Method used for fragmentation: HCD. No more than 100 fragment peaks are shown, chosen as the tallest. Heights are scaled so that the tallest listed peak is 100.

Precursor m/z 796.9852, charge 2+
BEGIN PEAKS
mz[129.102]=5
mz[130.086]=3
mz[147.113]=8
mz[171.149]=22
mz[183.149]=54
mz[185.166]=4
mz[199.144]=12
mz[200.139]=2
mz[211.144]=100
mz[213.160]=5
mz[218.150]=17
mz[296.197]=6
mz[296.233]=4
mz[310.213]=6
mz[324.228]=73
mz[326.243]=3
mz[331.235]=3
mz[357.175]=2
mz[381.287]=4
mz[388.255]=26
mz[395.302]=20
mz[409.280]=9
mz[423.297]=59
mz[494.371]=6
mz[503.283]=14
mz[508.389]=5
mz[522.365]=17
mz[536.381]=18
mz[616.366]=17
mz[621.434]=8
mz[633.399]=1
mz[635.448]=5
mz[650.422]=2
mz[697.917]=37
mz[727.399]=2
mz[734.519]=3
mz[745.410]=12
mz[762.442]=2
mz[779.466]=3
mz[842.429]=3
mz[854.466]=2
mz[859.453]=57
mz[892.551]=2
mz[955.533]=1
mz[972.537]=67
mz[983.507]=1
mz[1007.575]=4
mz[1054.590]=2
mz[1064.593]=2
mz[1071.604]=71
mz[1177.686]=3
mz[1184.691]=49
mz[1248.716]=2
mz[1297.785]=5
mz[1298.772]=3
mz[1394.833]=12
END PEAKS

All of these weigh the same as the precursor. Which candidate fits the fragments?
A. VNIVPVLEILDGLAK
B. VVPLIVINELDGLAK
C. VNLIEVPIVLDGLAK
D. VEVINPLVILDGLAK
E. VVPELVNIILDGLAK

B. Count of matched b and y ions: 6 for A, 20 for B, 6 for C, 7 for D and 11 for E.

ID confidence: confident, 99%
Matched peaks: 211.144 -> int PL | 324.228 -> int PLI | 1071.604 -> y10+ | 972.537 -> y9+ | 423.297 -> int VPLI | 859.453 -> y8+ | 183.149 -> int PL-CO | 1184.691 -> y11+ | 697.917 -> y13++ | 388.255 -> y4+ | 171.149 -> a2+ | 536.381 -> int PLIVI | 522.365 -> b5+ | 218.150 -> y2+ | 616.366 -> y6+ | 503.283 -> y5+ | 1394.833 -> y13+ | 199.144 -> b2+ | 745.410 -> y7+ | 409.280 -> b4+ | 147.113 -> y1+ | 621.434 -> b6+ | 310.213 -> int VPL | 296.197 -> b3+ | 494.371 -> a5+ | 1297.785 -> y12+ | 129.102 -> y1-H2O+ | 213.160 -> int IV | 185.166 -> int IV-CO | 381.287 -> a4+ | 331.235 -> y3+ | 130.086 -> y1-NH3+ | 842.429 -> y8-NH3+ | 734.519 -> b7+ | 326.243 -> int LIV | 200.139 -> y2-H2O+ | 727.399 -> y7-H2O+ | 650.422 -> int PLIVIN | 357.175 -> int INE